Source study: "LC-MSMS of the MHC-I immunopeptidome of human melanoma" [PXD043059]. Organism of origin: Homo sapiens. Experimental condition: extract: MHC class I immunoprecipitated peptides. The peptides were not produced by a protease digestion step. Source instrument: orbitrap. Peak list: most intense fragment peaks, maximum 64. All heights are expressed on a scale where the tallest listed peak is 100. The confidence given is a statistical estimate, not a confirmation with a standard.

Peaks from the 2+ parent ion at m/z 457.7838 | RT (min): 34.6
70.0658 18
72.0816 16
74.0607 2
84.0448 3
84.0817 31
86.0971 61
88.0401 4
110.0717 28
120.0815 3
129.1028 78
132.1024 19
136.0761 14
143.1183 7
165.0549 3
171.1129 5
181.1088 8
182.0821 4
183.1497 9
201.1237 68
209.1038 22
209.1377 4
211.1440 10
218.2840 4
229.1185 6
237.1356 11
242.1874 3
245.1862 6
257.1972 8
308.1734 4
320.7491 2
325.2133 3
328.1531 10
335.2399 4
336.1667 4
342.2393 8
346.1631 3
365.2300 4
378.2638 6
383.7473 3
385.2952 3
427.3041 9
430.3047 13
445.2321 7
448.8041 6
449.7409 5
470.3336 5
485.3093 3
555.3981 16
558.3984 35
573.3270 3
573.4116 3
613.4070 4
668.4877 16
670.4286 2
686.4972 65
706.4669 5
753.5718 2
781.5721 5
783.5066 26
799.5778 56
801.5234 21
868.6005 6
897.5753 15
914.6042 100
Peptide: HAHVKPLL
Confidence: 0.99
Mods: none
Molecular formula: C43H71N13O9
Error: +3.6 ppm
Matched intensity: 28%
Bonds covered: 6 of 7
Organism: Homo sapiens
Fragment matches: 132.1024 y1; 245.1862 y2; 342.2393 y3; 470.3336 y4; 706.4669 y6; 209.1038 b2; 346.1631 b3; 445.2321 b4; 573.3270 b5; 328.1531 b3-H2O; 181.1088 a2; 308.1734 internal AHV; 365.2300 internal HVK; 70.0658 Imm-P; 72.0816 Imm-V; 84.0817 Imm-K-NH3; 86.0971 Imm-L/I; 110.0717 Imm-H